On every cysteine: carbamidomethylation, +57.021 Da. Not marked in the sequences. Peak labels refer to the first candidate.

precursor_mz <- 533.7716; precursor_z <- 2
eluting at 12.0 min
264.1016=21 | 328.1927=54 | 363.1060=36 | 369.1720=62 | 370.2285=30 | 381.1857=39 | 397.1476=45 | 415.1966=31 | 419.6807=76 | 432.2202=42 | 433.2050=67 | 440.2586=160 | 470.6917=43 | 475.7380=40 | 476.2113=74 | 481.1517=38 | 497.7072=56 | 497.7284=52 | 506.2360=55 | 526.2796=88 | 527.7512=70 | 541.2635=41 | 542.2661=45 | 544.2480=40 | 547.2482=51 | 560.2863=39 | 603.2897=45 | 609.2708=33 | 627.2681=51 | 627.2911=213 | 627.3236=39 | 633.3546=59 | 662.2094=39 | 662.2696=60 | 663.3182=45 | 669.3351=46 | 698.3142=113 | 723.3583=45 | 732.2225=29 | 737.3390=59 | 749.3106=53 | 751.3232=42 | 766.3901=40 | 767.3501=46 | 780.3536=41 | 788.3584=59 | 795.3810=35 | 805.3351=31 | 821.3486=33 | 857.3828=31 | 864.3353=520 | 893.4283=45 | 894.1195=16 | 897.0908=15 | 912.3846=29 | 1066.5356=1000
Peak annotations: 627.2911 [b6], 440.2586 [y4], 698.3142 [b7], 669.3351 [y6], 766.3901 [y7], 381.1857 [b4-NH3], 795.3810 [b8], 609.2708 [b6-H2O]
Ranking:
  GSRPNDAPPR 99%
Mods: none
Chemical formula: C43H71N17O15
Monoisotopic mass: 1065.5316 Da
Precursor error: -2.7 ppm
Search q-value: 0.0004
Protein: Pilus assembly ATPase CpaE (cpaE, A0A0H3CAK9)
Residues: 419-428
Protein's organism: Caulobacter vibrioides
Neutral mass: 1065.529 Da

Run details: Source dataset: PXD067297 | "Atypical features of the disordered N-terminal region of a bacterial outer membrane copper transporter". The sample analysed here came from Caulobacter vibrioides NA1000. The proteins had been digested by trypsin. Acquisition was done on timsTOF Pro.